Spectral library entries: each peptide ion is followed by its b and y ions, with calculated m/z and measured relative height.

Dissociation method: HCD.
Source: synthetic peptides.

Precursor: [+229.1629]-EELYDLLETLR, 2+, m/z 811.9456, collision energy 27
[1335.69]=4 <b9>
[1264.68]=9 <y10>
[1234.64]=13 <b8>
[1105.60]=10 <b7>
[1022.55]=7 <y8>
[879.43]=81 <b5>
[744.46]=100 <y6>
[631.38]=5 <y5>
[601.34]=15 <b3>
[518.29]=5 <y4>
[488.26]=32 <b2>
[389.25]=43 <y3>
[359.21]=31 <b1>
[288.20]=5 <y2>
[175.12]=46 <y1>

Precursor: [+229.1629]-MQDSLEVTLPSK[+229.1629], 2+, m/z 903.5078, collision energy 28
[1445.80]=3 <y11>
[1430.74]=2 <b11>
[1317.75]=5 <y10>
[1246.66]=28 <b9>
[1202.72]=25 <y9>
[1133.57]=17 <b8>
[1032.52]=20 <b7>
[1002.60]=8 <y7>
[933.45]=24 <b6>
[873.56]=15 <y6>
[804.41]=11 <b5>
[774.49]=26 <y5>
[691.33]=8 <b4>
[673.44]=16 <y4>
[604.30]=47 <b3>
[560.36]=100 <y3>
[489.27]=7 <b2>
[463.31]=2 <y2>
[376.28]=11 <y1>
[361.21]=12 <b1>

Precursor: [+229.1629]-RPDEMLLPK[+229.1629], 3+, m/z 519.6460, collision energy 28
[1084.60]=5 <b7>
[971.52]=6 <b6>
[959.58]=7 <y6>
[858.43]=1 <b5>
[830.54]=2 <y5>
[699.50]=2 <y4>
[586.41]=10 <y3>
[542.80]=93 <b7^2+>
[486.26]=55 <b6^2+>
[473.33]=100 <y2>
[429.72]=16 <b5^2+>
[376.28]=7 <y1>
[364.20]=16 <b4^2+>
[299.68]=66 <b3^2+>
[293.71]=4 <y3^2+>
[237.17]=35 <y2^2+>

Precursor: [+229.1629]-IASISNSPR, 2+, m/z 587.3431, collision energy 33
[902.51]=58 <b7>
[831.43]=100 <y8>
[815.48]=28 <b6>
[760.39]=27 <y7>
[701.44]=21 <b5>
[673.36]=11 <y6>
[614.41]=21 <b4>
[560.28]=12 <y5>
[501.32]=24 <b3>
[473.25]=7 <y4>
[414.29]=31 <b2>
[359.20]=9 <y3>
[343.25]=69 <b1>
[272.17]=30 <y2>
[175.12]=53 <y1>

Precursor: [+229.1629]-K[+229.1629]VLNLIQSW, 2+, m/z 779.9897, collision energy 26
[1354.88]=1 <b8>
[1267.85]=7 <b7>
[1139.79]=26 <b6>
[1026.71]=11 <b5>
[913.62]=5 <b4>
[799.58]=4 <b3>
[686.50]=3 <b2>
[677.94]=63 <b8^2+>
[634.43]=100 <b7^2+>
[587.43]=3 <b1>
[570.40]=43 <b6^2+>
[533.27]=1 <y4>
[513.86]=23 <b5^2+>
[457.32]=4 <b4^2+>
[420.19]=8 <y3>
[292.13]=7 <y2>
[205.10]=5 <y1>

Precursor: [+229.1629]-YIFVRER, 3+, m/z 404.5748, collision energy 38
[819.48]=4 <y6>
[752.45]=4 <b4>
[706.40]=7 <y5>
[653.39]=25 <b3>
[559.33]=4 <y4>
[506.32]=79 <b2>
[460.26]=3 <y3>
[454.78]=9 <b5^2+>
[410.25]=32 <y6^2+>
[393.23]=100 <b1>
[353.70]=10 <y5^2+>
[304.16]=22 <y2>
[280.17]=6 <y4^2+>
[230.63]=2 <y3^2+>
[175.12]=55 <y1>

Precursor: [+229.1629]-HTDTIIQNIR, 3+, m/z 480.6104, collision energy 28
[972.55]=2 <y8>
[910.52]=3 <b6>
[857.52]=11 <y7>
[797.44]=29 <b5>
[756.47]=12 <y6>
[684.35]=52 <b4>
[643.39]=100 <y5>
[583.30]=19 <b3>
[530.30]=80 <y4>
[519.79]=1 <b7^2+>
[468.28]=4 <b2>
[455.76]=3 <b6^2+>
[402.25]=21 <y3>
[399.22]=12 <b5^2+>
[367.23]=13 <b1>
[342.68]=51 <b4^2+>
[322.20]=14 <y5^2+>
[292.16]=37 <b3^2+>
[288.20]=11 <y2>
[265.66]=2 <y4^2+>
[234.64]=4 <b2^2+>
[184.12]=2 <b1^2+>
[175.12]=11 <y1>

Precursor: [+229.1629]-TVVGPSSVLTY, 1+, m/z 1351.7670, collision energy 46
[857.49]=2 <b7>
[770.46]=3 <b6>
[586.38]=11 <b4>
[529.35]=17 <b3>
[430.29]=52 <b2>
[331.22]=100 <b1>
[182.08]=1 <y1>

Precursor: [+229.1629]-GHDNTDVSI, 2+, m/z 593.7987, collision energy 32
[968.46]=5 <b7>
[869.40]=17 <b6>
[754.37]=2 <b5>
[653.32]=3 <b4>
[539.28]=4 <b3>
[528.25]=9 <b8^2+>
[484.74]=9 <b7^2+>
[435.20]=100 <b6^2+>
[424.25]=2 <b2>
[377.69]=7 <b5^2+>
[327.16]=9 <b4^2+>
[219.13]=11 <y2>
[132.10]=3 <y1>